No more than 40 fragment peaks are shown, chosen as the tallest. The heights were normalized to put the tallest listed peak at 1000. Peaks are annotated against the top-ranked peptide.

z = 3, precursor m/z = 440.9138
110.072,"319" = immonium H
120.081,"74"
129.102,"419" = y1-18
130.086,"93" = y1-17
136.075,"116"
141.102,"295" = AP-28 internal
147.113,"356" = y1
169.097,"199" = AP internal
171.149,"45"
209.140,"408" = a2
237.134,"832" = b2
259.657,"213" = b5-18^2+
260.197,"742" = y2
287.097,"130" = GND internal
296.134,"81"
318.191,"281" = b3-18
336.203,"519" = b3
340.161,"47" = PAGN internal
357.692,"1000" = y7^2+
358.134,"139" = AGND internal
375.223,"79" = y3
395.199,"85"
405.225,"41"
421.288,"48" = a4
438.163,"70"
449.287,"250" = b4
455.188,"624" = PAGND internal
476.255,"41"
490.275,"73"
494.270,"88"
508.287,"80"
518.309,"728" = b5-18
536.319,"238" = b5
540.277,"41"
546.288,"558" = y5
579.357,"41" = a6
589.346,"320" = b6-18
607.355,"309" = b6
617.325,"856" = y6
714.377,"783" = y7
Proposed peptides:
  HVVISAPAGNDLK, near certain, 99%
Mods: none
Explained intensity: 93%
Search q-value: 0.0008
Neutral mass: 1319.720 Da
Order not fixed by the main ion series: H1-V2, G9-N10

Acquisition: Digestion enzyme: trypsin.